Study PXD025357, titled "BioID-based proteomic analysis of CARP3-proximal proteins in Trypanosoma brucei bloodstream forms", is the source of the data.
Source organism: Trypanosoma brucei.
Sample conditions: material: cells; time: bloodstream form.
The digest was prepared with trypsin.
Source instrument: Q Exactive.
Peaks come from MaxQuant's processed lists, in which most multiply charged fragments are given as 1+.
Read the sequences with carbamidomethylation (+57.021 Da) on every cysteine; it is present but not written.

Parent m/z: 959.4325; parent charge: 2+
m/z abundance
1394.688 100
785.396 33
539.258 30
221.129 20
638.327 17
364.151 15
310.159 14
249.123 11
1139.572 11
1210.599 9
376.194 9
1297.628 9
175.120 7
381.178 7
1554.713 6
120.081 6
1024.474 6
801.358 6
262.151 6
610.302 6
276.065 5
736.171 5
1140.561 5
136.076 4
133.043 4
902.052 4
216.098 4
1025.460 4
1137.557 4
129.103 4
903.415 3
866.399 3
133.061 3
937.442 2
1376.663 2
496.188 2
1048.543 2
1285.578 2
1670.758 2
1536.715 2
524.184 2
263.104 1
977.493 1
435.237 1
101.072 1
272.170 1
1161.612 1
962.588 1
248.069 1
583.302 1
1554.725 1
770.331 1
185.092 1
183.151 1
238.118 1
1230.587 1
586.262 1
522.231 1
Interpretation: TFDCPSAK[+226.0776]FVYNSR [90%]
Modifications: biotinylation on K8 | Elemental formula: C85H124N22O25S2 | Calculated mass: 1916.8549 Da | Intensity explained: 75% | Cleavages seen: 12 of 13 | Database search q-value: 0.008 | Protein: Uncharacterized protein (Tb09.211.1270, Q38E28) | Protein positions: 189-202 | Protein's organism: Trypanosoma brucei | Stretches of unproven order: T1-F2
Ions assigned: 120.08 [imm. F] | 133.04 [imm. C(cam)] | 136.08 [imm. Y] | 175.12 [y1] | 185.09 [internal-PS] | 221.13 [a2] | 248.07 [internal-DC-CO] | 249.12 [b2] | 262.15 [y2] | 263.10 [internal-FD] | 276.07 [internal-DC] | 364.15 [b3] | 376.19 [y3] | 496.19 [a4] | 522.23 [y4-NH3] | 524.18 [b4] | 539.26 [y4] | 610.30 [internal-PSAK[+226.0776]] | 638.33 [y5] | 785.40 [y6] | 1139.57 [y7] | 1210.60 [y8] | 1297.63 [y9] | 1394.69 [y10] | 1536.72 [y11-H2O] | 1554.73 [y11]